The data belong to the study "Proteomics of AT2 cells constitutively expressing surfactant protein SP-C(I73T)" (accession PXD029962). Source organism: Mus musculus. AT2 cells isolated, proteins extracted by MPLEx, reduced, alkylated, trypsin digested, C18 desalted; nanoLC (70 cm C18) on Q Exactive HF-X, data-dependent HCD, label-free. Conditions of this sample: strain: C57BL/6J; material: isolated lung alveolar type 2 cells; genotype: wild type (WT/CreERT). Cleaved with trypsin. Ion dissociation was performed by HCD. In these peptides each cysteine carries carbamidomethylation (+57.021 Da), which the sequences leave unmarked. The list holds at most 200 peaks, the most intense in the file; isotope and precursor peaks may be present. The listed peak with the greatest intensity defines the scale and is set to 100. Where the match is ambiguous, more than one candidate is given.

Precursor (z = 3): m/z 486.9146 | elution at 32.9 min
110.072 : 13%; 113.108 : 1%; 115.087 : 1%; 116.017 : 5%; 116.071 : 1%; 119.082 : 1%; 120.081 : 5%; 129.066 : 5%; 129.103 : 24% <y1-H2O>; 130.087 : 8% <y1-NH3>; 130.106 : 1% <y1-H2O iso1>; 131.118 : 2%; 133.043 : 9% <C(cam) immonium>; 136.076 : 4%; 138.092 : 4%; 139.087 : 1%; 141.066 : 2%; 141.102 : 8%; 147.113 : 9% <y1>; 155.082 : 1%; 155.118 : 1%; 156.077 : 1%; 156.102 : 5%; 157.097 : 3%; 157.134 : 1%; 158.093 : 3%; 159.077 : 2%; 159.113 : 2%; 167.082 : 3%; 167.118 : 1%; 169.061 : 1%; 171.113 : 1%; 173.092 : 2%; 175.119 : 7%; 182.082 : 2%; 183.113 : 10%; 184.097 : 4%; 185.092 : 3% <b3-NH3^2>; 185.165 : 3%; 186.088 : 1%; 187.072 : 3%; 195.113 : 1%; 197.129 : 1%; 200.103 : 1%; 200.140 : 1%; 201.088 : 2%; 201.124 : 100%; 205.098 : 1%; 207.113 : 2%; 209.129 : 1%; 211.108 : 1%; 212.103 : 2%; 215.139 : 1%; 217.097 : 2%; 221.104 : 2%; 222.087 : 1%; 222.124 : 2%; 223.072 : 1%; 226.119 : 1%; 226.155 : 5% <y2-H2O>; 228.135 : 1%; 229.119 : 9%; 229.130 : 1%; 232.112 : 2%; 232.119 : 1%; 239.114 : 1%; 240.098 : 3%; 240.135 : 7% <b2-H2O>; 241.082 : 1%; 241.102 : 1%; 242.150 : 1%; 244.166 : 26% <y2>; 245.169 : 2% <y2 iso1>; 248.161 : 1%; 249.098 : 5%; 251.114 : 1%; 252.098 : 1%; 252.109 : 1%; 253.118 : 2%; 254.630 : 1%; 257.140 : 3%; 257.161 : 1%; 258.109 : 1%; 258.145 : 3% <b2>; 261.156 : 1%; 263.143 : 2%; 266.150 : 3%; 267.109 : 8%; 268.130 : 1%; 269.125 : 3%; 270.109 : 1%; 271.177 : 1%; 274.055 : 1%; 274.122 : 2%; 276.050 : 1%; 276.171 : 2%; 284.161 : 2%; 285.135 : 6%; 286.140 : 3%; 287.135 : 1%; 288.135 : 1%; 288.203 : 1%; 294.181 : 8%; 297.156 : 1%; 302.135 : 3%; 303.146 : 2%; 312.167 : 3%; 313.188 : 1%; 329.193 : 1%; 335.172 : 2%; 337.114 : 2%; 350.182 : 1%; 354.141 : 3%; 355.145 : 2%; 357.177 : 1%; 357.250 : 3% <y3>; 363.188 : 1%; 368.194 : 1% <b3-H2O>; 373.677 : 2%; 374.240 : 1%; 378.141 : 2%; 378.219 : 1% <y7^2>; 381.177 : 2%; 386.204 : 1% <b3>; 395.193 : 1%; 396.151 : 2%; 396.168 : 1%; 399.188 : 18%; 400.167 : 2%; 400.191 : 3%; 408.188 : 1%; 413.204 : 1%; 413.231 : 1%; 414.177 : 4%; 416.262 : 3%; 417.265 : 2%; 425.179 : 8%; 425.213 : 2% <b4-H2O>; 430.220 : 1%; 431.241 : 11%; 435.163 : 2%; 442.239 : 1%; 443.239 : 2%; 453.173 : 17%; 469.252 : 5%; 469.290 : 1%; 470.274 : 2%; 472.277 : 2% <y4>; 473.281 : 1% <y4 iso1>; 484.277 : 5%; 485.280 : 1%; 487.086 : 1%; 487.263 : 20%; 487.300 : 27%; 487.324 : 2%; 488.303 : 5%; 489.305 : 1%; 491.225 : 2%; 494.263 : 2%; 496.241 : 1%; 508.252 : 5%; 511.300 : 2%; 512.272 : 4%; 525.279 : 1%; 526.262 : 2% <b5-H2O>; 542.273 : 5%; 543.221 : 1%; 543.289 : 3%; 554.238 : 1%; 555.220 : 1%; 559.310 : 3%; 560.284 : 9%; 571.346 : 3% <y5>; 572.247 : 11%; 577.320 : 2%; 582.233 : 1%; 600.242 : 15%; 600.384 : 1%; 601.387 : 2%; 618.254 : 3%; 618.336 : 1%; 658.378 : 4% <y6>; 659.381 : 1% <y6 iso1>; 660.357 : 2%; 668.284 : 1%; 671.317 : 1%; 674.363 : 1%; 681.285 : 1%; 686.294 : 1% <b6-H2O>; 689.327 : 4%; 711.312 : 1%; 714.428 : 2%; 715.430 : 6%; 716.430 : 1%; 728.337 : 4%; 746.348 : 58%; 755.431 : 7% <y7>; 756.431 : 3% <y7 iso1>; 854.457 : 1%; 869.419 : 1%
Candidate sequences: {"EKQGTCPSVDIPK": "highly likely"}
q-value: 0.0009 | Measured neutral mass: 1457.722 Da | Order not shown by the fragments: E1-K2, G4-C6